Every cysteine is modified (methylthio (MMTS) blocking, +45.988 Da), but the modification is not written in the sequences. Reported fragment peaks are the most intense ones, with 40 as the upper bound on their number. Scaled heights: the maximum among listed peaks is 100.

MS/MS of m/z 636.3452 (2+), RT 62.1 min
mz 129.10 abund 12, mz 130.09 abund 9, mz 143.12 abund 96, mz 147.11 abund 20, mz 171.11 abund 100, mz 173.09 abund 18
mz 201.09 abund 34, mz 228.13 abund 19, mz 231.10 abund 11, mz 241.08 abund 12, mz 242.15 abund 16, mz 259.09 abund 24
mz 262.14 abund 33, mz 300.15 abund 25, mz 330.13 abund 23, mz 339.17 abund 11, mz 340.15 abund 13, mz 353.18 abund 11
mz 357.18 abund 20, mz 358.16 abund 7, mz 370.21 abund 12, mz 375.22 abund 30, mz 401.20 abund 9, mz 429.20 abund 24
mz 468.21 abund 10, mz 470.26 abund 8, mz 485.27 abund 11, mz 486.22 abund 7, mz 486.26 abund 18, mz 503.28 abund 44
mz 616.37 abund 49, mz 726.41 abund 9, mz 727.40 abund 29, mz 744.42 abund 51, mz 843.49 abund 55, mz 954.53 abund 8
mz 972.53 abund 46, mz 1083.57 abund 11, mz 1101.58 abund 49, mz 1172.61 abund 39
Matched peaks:
| m/z | ion |
|---|---|
| 147.11 | y1+ |
| 262.14 | y2+ |
| 375.22 | y3+ |
| 503.28 | y4+ |
| 616.37 | y5+ |
| 744.42 | y6+ |
| 843.49 | y7+ |
| 972.53 | y8+ |
| 1101.58 | y9+ |
| 1172.61 | y10+ |
| 171.11 | b2+ |
| 300.15 | b3+ |
| 429.20 | b4+ |
| 129.10 | y1-H2O+ |
| 130.09 | y1-NH3+ |
| 485.27 | y4-H2O+ |
| 486.26 | y4-NH3+ |
| 726.41 | y6-H2O+ |
| 727.40 | y6-NH3+ |
| 954.53 | y8-H2O+ |
| 1083.57 | y9-H2O+ |
| 143.12 | a2+ |
| 401.20 | a4+ |
| 173.09 | internal AE-CO |
| 201.09 | internal AE |
| 228.13 | internal VQ |
| 231.10 | internal EE-CO |
| 241.08 | internal EE-H2O |
| 242.15 | internal QI |
| 259.09 | internal EE |
| 330.13 | internal AEE |
| 339.17 | internal EVQ-H2O |
| 340.15 | internal EEV-H2O |
| 357.18 | internal EVQ |
| 358.16 | internal EEV |
| 370.21 | internal QIQ |
| 470.26 | internal EVQI |
| 486.22 | internal EEVQ |
Ranking: {"VAEEVQIQLDK": 0.99}
Mods: none
Elemental formula: C55H94N14O20
Monoisotopic mass: 1270.6769 Da
Precursor mass error: -0.8 ppm
Matched intensity: 98%
Backbone bonds with an ion: 10 of 10
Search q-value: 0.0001

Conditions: Material from Marchantia polymorpha was analysed. Cleavage enzyme: trypsin. The fragmentation method was HCD, and the measurements were made on Orbitrap Exploris 480.